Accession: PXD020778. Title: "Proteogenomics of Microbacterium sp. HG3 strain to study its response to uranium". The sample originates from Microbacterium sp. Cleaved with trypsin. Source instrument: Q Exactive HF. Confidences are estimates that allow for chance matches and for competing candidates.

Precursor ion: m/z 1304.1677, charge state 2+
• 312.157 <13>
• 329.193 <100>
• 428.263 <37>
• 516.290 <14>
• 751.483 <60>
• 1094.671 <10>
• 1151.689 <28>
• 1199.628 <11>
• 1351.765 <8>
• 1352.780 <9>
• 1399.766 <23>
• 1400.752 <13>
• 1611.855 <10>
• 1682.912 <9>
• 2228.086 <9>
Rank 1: TSAFTAFAEAMQAEGPFVPLIVPGR
Est. probability: 0.90
Modified residues: none
Calculated monoisotopic mass: 2606.3203 Da
Mass error: +0.2 ppm
Intensity explained: 71%
Backbone bonds with an ion: 6 of 24
Observed mass: 2606.321 Da
Annotated peaks: 329.19 y3, 428.26 y4, 751.48 y7, 1094.67 y10, 1151.69 y11, 1351.77 y13, 1352.78 y13 13C